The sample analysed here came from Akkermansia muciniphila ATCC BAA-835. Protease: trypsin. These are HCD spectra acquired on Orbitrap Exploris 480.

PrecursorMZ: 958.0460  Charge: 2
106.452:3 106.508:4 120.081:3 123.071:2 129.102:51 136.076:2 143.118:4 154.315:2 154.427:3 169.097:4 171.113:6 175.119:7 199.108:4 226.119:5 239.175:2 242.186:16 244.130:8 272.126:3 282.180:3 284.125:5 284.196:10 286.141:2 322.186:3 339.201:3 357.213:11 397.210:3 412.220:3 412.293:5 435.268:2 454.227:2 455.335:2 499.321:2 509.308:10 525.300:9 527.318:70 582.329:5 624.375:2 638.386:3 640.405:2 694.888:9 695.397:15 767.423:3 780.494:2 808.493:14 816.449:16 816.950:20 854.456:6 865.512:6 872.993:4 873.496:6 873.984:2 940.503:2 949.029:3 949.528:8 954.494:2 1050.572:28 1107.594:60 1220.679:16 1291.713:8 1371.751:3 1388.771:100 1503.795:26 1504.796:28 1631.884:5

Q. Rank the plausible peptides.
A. GLIKDPALGPVSANFLFR [99%]

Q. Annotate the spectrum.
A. 120.08: immonium F; 143.12: a2; 169.10: internal PA; 171.11: b2; 175.12: y1; 242.19: internal IK; 244.13: internal KD; 282.18: internal PAL; 284.13: internal DPA; 284.20: b3; 322.19: y2; 339.20: internal PALG; 357.21: internal IKD; 397.21: internal DPAL; 412.22: internal KDPA; 412.29: b4; 435.27: y3; 499.32: a5; 509.31: b5-H2O; 527.32: b5; 624.38: b6; 694.89: y13(2+); 767.42: y6; 780.49: a8; 808.49: b8; 816.45: y15(2+); 816.95: y15(2+) isotope; 854.46: y7; 865.51: b9; 872.99: y16(2+); 873.50: y16(2+) isotope; 949.03: precursor-H2O(2+); 949.53: precursor-NH3(2+); 1050.57: y9; 1107.59: y10; 1220.68: y11; 1291.71: y12; 1371.75: y13-NH3; 1388.77: y13; 1503.80: y14; 1504.80: y14 isotope; 1631.88: y15

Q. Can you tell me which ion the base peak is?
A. Peak at m/z 1388.771, assigned y13: the last 13 residues (PALGPVSANFLFR), charge 1+.

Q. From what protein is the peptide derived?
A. Trypsin-like protein serine protease typically periplasmic contain C-terminal PDZ domain-like protein (Amuc_0670, B2UPX2), residues 322 to 339.

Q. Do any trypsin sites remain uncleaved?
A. It contains 1, located after K4.

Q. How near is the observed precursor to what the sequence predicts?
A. The theoretical value, m/z 958.0436, yields a relative error of +2.5 ppm.